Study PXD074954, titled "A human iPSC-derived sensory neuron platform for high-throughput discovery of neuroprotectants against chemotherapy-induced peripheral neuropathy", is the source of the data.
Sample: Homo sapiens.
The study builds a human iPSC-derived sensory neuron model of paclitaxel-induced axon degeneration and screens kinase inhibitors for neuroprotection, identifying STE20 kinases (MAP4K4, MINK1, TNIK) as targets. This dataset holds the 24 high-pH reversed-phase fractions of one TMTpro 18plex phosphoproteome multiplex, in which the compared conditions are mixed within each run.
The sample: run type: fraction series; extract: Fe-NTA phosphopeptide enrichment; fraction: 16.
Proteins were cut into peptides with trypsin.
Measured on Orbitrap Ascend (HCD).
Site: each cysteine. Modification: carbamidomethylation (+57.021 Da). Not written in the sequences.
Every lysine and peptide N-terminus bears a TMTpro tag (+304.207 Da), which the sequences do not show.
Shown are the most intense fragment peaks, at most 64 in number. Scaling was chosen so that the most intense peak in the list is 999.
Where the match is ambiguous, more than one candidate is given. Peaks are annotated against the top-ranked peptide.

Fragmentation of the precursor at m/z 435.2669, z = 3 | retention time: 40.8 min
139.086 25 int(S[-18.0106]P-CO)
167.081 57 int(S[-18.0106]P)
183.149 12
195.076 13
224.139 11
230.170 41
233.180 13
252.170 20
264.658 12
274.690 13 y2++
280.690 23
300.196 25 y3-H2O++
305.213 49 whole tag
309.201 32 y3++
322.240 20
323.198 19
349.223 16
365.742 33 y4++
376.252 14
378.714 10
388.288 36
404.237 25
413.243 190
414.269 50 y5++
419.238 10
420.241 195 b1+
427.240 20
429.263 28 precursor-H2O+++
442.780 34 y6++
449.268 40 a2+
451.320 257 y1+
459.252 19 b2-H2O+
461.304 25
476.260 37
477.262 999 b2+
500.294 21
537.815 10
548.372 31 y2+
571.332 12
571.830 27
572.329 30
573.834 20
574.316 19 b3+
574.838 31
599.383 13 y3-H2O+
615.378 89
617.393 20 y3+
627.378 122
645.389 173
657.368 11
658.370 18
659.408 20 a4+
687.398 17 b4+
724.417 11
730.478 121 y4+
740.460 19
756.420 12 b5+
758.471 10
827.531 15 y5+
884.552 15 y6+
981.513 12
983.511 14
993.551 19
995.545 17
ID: DGPIS[-18.0106]PK (90%)
Modifications: dehydration on S5
Chemical formula: C47[13C]14H100N10[15N]4O16
Monoisotopic mass: 1302.7793 Da
Error: -0.3 ppm
Intensity explained: 63%
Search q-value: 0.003
Species: Homo sapiens
Neutral mass: 1302.779 Da
Residues whose order the peaks leave open: none